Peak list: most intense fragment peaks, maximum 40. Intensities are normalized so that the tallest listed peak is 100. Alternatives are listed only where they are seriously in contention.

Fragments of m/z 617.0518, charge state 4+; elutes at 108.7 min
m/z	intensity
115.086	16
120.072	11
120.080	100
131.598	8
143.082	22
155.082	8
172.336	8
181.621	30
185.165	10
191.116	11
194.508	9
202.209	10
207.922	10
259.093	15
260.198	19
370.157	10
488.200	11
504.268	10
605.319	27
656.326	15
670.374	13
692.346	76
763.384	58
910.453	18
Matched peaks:
- 115.086: a2
- 120.080: imm F
- 143.082: b2
- 259.093: internal EE
- 260.198: y2
- 488.200: b5
- 504.268: y4
- 605.319: y5
- 656.326: internal PSDVKE
- 692.346: y6
- 763.384: y7
- 910.453: y8
Call: AAEESPSDVKEIVEAFASTEDLK
Est. probability: 90%
Modifications: none
Precursor mass error: -3.1 ppm
Cleavages seen: 8 of 22
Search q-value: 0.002

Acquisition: The specimen is from Arabidopsis thaliana. Sample details: genotype: DCS3 overexpression (HA tag); treatment: immunoprecipitation bait DCS3 (HA tag). The protease used was trypsin. Fragmentation by HCD; spectra measured on Orbitrap Fusion.